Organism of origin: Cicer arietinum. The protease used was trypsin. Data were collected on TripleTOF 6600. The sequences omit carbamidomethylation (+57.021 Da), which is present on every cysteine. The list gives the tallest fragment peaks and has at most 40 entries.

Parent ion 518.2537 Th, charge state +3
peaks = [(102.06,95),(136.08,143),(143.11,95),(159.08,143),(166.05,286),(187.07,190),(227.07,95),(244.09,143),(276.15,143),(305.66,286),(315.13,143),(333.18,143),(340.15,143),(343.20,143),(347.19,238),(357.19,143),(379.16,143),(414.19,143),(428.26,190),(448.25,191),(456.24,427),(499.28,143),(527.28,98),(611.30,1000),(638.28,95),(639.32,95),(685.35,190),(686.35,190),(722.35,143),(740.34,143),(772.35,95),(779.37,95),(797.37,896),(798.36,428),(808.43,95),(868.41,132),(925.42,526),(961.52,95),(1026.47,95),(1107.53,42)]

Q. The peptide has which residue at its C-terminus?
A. Lysine (K).

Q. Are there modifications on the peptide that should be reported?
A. No modification to report.

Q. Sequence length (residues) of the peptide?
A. Length: 15 residues.

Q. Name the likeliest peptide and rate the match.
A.
#1 IQDVATGAGEYTAEK: 99%

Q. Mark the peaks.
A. 136.08 imm Y, 159.08 int TG, 187.07 int GE, 244.09 int QD, 276.15 y2, 315.13 int GAGE, 340.15 b3-NH3, 347.19 y3, 448.25 y4, 456.24 b4, 499.28 a5, 527.28 b5, 611.30 y5, 685.35 b7, 722.35 y6-H2O, 740.34 y6, 779.37 y7-H2O, 797.37 y7, 868.41 y8, 925.42 y9, 1026.47 y10

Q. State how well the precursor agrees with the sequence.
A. The calculated m/z is 518.2545, so the error is -1.5 ppm.

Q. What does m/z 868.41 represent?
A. At m/z 868.41 the ion is y8, which denotes the last 8 residues (AGEYTAEK), charge 1+.

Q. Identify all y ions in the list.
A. y2, y3, y4, y5, y6, y7, y8, y9 and y10.

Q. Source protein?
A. Embryonic protein DC-8-like (LOC101509550, A0A1S2YPX2), residues 374 to 388.